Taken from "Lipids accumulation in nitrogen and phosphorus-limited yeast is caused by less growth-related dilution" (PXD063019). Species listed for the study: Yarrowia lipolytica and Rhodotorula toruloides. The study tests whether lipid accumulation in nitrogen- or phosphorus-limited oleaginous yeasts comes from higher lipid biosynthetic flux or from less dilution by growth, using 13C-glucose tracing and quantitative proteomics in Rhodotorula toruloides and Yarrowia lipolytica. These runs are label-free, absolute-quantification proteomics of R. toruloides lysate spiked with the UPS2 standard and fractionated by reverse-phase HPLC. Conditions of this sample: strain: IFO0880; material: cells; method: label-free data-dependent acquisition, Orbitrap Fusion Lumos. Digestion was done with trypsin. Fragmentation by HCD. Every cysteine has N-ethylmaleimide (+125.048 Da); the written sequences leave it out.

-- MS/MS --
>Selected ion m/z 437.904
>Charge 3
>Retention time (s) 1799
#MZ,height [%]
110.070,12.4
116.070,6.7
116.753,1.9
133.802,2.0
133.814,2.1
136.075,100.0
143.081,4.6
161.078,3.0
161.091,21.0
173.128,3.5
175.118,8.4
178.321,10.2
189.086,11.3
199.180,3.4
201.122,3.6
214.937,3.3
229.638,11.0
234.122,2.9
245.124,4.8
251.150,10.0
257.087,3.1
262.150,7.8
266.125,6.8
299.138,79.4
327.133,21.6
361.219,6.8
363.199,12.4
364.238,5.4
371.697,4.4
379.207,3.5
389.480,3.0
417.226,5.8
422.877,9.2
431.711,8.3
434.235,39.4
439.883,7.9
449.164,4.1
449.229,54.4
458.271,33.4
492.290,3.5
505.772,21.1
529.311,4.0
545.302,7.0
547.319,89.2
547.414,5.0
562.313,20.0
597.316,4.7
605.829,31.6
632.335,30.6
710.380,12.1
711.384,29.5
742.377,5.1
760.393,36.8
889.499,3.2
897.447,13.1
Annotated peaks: 110.070: immonium H, 161.091: a2, 173.128: internal SI-CO, 175.118: y1, 189.086: b2, 201.122: internal SI, 229.638: y4++, 245.124: y2-NH3, 251.150: internal LH, 262.150: y2, 266.125: internal HQ, 361.219: y3, 371.697: y7-H2O++, 379.207: internal LHQ, 449.229: y8++, 458.271: y4, 492.290: internal ILHQ, 505.772: y9++, 545.302: y5, 562.313: y10++, 597.316: y11-NH3++, 605.829: y11++, 632.335: y6, 742.377: y7-H2O, 760.393: y7, 897.447: y8
Candidate sequences: {"TSILHQSSPVSR": "very strong, 99%"}
Share of listed intensity explained: 44%
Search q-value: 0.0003
Neutral mass: 1310.690 Da
Likely co-fragmented peptide: YYLATSR (2+), giving 327.133: b2, 363.199: y3, 434.235: y4, 547.319: y5, 710.380: y6